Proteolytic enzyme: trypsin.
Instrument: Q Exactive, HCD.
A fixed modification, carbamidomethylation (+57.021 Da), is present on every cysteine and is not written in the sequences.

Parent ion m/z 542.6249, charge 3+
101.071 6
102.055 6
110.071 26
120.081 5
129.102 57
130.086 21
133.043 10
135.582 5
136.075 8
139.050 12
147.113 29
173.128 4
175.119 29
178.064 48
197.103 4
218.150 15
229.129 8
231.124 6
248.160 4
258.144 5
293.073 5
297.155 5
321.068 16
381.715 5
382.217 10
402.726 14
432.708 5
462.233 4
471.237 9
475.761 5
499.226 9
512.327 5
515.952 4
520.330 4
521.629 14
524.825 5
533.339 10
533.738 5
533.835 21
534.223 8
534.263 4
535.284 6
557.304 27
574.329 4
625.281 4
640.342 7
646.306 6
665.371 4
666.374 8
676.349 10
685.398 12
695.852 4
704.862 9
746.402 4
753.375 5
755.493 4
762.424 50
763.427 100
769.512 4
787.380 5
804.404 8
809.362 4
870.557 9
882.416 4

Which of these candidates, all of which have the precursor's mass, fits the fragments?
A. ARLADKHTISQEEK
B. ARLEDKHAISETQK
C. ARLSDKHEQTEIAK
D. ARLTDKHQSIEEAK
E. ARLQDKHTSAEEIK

D
Ion matches (b and y): 1 for A, 2 for B, 3 for C, 11 for D and 3 for E.

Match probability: 0.99
Interpreted peaks:
101.071 Q immonium
102.055 E immonium
110.071 H immonium
129.102 y1-H2O+
130.086 y1-NH3+
147.113 y1+
218.150 y2+
402.726 b7-H2O++
462.233 y8-H2O++
471.237 y8++
475.761 b8++
535.284 y9++
557.304 b5+
640.342 b11++
676.349 y6+
685.398 b6+
695.852 b12-H2O++
704.862 b12++
787.380 y7-NH3+
804.404 y7+